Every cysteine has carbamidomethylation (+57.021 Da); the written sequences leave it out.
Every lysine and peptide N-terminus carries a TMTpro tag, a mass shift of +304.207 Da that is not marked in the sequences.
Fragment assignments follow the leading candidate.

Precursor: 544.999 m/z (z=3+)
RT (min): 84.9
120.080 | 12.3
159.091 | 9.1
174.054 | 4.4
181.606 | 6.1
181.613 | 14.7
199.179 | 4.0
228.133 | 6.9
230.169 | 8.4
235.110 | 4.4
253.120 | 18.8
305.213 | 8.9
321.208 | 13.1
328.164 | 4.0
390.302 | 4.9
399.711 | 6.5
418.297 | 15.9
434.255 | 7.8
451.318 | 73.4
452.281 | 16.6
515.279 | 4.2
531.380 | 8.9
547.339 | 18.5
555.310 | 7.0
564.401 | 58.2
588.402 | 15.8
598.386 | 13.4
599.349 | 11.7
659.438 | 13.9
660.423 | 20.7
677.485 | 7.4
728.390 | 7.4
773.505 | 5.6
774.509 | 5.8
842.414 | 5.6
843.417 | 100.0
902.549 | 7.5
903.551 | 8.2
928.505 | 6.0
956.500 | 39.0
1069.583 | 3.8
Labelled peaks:
F immonium	120.080
cleaved tag	305.213
y1	451.318
b1	452.281
y2	564.401
b2	599.349
y3	677.485
b3	728.390
b4	843.417
a5	928.505
b5	956.500
b6	1069.583
Peptide: FFEDLILK - 99%
Modifications: only the fixed ones
Chemical formula: C67[13C]14H127N11[15N]4O19
Theoretical neutral mass: 1631.9784 Da
Matched intensity: 57%
Source protein: ATPase family AAA domain-containing protein 2 (ATAD2, Q6PL18)
Organism: Homo sapiens

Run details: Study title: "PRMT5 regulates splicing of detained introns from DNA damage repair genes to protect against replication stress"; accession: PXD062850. The sample material stems from Homo sapiens. Conditions of this sample: material: Merkel cell carcinoma cells. Proteins were proteolysed with trypsin. Instrument = Orbitrap Eclipse; fragmentation = HCD.